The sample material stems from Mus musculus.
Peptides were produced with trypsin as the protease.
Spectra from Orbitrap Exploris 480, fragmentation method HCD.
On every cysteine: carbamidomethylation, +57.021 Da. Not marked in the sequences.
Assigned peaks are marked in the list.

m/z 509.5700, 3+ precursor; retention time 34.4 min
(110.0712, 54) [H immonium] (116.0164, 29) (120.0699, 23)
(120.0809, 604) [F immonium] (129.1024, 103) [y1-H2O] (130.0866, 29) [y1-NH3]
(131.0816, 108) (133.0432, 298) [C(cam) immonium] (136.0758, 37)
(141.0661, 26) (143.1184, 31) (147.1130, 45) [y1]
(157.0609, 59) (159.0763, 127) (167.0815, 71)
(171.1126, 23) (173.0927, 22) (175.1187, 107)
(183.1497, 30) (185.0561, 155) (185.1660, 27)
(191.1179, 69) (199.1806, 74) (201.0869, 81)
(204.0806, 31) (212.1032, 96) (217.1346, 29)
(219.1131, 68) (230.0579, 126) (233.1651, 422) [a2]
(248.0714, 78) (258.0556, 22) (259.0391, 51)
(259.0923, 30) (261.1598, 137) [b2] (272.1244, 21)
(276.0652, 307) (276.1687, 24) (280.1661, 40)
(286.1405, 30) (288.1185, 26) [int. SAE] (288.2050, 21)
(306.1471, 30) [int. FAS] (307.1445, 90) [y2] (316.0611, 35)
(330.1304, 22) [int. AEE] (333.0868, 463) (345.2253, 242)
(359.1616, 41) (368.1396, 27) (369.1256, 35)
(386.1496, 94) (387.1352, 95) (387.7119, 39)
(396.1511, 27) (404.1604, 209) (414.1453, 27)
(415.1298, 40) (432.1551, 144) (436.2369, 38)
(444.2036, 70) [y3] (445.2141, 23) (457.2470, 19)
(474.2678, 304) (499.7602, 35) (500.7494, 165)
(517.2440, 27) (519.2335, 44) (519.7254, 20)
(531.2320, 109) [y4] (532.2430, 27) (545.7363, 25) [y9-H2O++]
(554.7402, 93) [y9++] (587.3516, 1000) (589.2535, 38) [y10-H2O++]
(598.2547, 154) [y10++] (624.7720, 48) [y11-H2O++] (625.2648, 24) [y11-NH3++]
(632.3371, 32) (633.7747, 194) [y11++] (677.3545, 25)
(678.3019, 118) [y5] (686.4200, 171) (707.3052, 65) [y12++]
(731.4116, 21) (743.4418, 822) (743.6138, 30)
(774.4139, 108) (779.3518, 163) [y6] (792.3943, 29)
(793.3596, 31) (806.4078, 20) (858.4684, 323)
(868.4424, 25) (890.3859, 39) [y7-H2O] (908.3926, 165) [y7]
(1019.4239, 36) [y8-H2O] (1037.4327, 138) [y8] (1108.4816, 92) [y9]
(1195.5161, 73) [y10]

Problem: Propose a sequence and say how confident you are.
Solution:
1. LFASAEETFSHCK	confident